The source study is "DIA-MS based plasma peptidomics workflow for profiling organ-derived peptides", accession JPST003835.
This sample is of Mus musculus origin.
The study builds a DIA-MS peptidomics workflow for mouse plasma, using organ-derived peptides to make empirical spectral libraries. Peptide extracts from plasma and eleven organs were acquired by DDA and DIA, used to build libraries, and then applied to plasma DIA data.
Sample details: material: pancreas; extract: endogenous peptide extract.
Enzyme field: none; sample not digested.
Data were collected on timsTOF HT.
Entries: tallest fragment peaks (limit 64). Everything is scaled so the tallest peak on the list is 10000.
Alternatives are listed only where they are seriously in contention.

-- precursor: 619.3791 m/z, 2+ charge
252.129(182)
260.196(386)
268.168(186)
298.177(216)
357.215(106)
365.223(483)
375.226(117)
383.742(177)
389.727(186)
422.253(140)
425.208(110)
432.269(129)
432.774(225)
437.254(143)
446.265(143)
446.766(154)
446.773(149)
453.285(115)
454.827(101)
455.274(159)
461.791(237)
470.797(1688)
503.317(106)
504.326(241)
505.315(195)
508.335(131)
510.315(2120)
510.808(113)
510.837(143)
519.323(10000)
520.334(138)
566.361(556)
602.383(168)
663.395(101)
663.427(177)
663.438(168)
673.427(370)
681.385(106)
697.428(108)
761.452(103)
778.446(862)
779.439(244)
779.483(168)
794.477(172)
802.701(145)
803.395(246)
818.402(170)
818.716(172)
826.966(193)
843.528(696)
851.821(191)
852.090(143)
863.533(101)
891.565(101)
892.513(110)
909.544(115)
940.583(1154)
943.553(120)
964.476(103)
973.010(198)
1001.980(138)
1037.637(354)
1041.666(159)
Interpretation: SLPPGLAVKDLK
Probability: 99%
Modified residues: none | Chemical formula: C57H100N14O16 | Cleavages seen: 8 of 11 | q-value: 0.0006 | Order not shown by the fragments: S1-L2, G5-L6, L11-K12
What each peak is: 260.196 [y2 +LK] | 375.226 [y3 +D] | 503.317 [y4 +K] | 602.383 [y5 +V] | 673.427 [y6 +A] | 843.528 [y8 +GL] | 940.583 [y9 +P] | 470.797 [y9 2+] | 1037.637 [y10 +P] | 519.323 [y10 2+] | 298.177 [b3 +SLP] | 863.533 [b9] | 432.269 [b9 2+] | 357.215 [y3-H2O] | 461.791 [y9-H2O 2+] | 510.315 [y10-H2O 2+] | 510.808 [y10-NH3 2+]